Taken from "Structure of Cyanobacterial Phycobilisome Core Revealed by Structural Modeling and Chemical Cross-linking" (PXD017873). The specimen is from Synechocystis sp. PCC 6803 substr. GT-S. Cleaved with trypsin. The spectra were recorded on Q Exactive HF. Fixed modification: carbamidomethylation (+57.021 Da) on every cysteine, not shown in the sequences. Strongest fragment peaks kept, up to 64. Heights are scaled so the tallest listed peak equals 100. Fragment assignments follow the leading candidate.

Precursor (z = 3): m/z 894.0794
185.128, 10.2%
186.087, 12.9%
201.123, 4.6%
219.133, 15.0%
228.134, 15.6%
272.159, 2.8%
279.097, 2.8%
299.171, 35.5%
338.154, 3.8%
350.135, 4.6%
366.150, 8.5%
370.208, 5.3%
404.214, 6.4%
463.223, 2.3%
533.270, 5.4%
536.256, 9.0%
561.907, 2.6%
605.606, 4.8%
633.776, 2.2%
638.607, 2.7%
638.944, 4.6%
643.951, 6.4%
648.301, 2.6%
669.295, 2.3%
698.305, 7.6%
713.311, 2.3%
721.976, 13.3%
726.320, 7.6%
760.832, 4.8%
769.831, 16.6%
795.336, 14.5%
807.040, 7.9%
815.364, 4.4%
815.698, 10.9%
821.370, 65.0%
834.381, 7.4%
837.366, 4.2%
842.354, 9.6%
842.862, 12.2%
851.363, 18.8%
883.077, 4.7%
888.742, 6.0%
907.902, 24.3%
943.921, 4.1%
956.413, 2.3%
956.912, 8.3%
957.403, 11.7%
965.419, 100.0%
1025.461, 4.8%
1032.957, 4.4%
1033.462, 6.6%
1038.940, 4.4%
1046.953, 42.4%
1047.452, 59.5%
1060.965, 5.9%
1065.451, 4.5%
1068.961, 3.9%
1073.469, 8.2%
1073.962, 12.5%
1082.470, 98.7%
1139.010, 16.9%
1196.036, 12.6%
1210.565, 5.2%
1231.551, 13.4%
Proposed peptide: unassigned
Precursor neutral mass: 2679.216 Da